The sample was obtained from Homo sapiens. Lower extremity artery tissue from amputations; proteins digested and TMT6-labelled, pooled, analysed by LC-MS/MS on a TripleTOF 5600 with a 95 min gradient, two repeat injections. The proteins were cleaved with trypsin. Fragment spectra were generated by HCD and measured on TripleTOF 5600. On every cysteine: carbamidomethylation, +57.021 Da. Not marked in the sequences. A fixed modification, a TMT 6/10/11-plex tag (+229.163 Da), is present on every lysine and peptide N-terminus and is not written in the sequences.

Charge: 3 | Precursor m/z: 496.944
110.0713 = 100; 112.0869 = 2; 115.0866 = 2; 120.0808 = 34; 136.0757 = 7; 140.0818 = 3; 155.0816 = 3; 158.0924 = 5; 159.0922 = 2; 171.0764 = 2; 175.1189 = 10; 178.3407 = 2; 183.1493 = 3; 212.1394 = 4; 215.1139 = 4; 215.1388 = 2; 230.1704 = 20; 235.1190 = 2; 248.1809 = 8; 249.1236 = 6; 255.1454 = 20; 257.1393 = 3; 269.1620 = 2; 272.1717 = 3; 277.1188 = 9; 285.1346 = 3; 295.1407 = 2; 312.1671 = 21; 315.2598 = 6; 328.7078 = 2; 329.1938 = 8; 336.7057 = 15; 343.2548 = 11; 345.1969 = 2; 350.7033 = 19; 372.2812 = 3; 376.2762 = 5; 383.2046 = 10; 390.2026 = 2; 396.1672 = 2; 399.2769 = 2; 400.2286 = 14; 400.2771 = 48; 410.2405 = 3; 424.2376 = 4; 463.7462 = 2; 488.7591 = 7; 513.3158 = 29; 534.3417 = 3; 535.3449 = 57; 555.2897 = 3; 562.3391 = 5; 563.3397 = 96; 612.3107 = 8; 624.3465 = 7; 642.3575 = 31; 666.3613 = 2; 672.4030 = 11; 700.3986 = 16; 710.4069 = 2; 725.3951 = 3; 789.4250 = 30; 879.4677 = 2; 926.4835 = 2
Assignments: imm(H) (110.0713) | imm(R-NH3) (112.0869) | imm(F) (120.0808) | imm(Y) (136.0757) | internal GP (155.0816) | y1-NH3 (158.0924) | y1 (175.1189) | tag ion (230.1704) | internal FE-CO (249.1236) | y2-NH3 (255.1454) | internal HF-CO (257.1393) | y2 (272.1717) | internal FE (277.1188) | internal HF (285.1346) | y3-NH3 (312.1671) | a1 (315.2598) | y3 (329.1938) | b1 (343.2548) | b4^2 (350.7033) | a2 (372.2812) | y4-NH3 (383.2046) | internal FEL (390.2026) | y4 (400.2286) | b2 (400.2771) | b5^2 (424.2376) | y8^2 (463.7462) | b6^2 (488.7591) | y5 (513.3158) | a3 (535.3449) | b3 (563.3397) | y6-H2O (624.3465) | y6 (642.3575) | a4 (672.4030) | b4 (700.3986) | y7 (789.4250) | y8 (926.4835)
Call: LGYHFELAGPR
Reliability: very strong, 99%
Mods: only the fixed ones
Formula: C67[13C]4H106N17[15N]O17
Calculated mass: 1487.8088 Da
Cleavages seen: 10 of 10
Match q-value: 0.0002
Taxon: Homo sapiens
Observed mass: 1487.810 Da
Order taken from the database: none